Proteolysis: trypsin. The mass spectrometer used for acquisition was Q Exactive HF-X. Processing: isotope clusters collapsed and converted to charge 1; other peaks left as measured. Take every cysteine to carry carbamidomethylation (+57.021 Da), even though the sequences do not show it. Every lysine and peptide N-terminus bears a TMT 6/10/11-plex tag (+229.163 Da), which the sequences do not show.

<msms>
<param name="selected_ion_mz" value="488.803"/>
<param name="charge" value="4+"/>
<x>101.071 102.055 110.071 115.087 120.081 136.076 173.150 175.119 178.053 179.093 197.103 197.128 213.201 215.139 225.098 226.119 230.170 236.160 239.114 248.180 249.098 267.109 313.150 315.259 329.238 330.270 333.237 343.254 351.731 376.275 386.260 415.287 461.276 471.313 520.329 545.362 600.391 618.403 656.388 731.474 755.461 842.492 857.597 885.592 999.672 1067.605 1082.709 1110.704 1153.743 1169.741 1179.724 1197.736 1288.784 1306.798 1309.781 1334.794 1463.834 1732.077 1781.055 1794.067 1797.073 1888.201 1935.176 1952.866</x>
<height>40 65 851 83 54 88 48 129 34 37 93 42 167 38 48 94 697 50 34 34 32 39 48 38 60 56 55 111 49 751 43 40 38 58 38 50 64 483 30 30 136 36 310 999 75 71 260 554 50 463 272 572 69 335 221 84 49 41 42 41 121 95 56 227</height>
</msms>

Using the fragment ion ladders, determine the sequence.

For precursor m/z 488.803 and charge 4+: neutral mass 1951.183 Da.

y-ion ladder, read starting at the C-terminus, from H2O plus a proton (19.018):
y1 376.275: +357.257 = K(+229.16)
y3 618.403: +242.128 = possibly E + L/I (order not shown)
y4 755.461: +137.058 = H
y5 842.492: +87.031 = S
y7 1067.605: +225.113 = possibly P + Q (order not shown)
Delta mass, final y ion to intact peptide (MH+): 884.59 = an unresolved gap

b ions in order from the N-terminus, measured from a proton (1.007):
b1 343.254: +342.247 = L/I with the terminal +229.16
b2 471.313: +128.059 = Q
b4 885.592: +414.279 = possibly G + K(+229.16) (order not shown)
b6 1110.704: +225.112 = possibly P + Q (order not shown)
b7 1197.736: +87.032 = S
b8 1334.794: +137.058 = H
b9 1463.834: +129.040 = E
Final b -> MH+ less water: 470.35 = possibly K(+229.16) + L/I (order not shown)

The complement of y 376.275 lies 113.09 from b 1463.834: L/I

Partial sequence: LQ(414.279 Da)(225.112 Da)SHELK. L = Leu or Ile.

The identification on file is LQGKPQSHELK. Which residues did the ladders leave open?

Gap 414.279 -> GK[TMT6plex] (414.279)
Gap 225.112 -> PQ (225.111)
The whole peptide comes to 1951.182 Da, against 1951.183 measured.

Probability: 99%
Assignments:
m/z 885.592: b4
m/z 110.071: Imm-H
m/z 376.275: y1
m/z 230.170: cleaved tag
m/z 1197.736: b7
m/z 1110.704: b6
m/z 618.403: y3
m/z 1169.741: a7
m/z 1306.798: a8
m/z 857.597: a4
m/z 1179.724: b7-H2O
m/z 1082.709: a6
m/z 755.461: y4
m/z 343.254: b1
m/z 226.119: int. PQ
m/z 197.103: int. SH-CO
m/z 1334.794: b8
m/z 1067.605: y7
m/z 102.055: Imm-E
m/z 600.391: y3-H2O
m/z 471.313: b2
m/z 1463.834: b9
m/z 313.150: int. PQS
m/z 225.098: int. SH
m/z 415.287: int. GK
m/z 101.071: Imm-Q
m/z 267.109: int. HE
m/z 315.259: a1
m/z 842.492: y5
m/z 239.114: int. HE-CO
m/z 249.098: int. HE-H2O